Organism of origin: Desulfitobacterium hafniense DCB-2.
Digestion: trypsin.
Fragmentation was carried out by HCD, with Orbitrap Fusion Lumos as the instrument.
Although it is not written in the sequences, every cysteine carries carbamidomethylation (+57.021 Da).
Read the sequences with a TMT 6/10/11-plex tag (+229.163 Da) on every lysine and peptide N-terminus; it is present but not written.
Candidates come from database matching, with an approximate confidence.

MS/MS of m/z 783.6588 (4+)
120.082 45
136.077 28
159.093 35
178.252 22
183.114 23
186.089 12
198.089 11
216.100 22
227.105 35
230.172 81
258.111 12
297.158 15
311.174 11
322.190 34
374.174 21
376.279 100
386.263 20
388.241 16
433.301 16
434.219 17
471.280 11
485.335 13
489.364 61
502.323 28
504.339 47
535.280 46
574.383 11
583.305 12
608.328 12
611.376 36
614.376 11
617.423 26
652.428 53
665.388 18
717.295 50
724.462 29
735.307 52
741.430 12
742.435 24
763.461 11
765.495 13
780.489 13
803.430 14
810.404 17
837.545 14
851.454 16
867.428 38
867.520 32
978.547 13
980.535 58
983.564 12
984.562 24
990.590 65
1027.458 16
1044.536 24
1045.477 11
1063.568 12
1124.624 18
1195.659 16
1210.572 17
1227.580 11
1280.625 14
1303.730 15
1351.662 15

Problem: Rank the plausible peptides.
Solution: SAM[+15.9949]FQGLNADAWNTALAEQSQYLK
Match probability: 99%

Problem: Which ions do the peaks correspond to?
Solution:
120.082	immonium F
136.077	immonium Y
159.093	immonium W
230.172	cleaved tag
258.111	internal-ADA
376.279	y1
388.241	b2
471.280	b3-CH4SO
489.364	y2
535.280	b3
652.428	y3
763.461	y4-NH3
780.489	y4
803.430	b6-CH4SO
810.404	b5
867.428	b6
867.520	y5
978.547	y6-NH3
1044.536	parent^3
1124.624	y7
1195.659	y8
1280.625	b10
1351.662	b11

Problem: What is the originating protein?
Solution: Transcriptional regulator, MerR family (Dhaf_1962, B8FR87), residues 117 to 140.

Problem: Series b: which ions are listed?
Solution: b2, b3, b5, b6, b10 and b11.

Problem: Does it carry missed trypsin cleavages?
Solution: None were missed.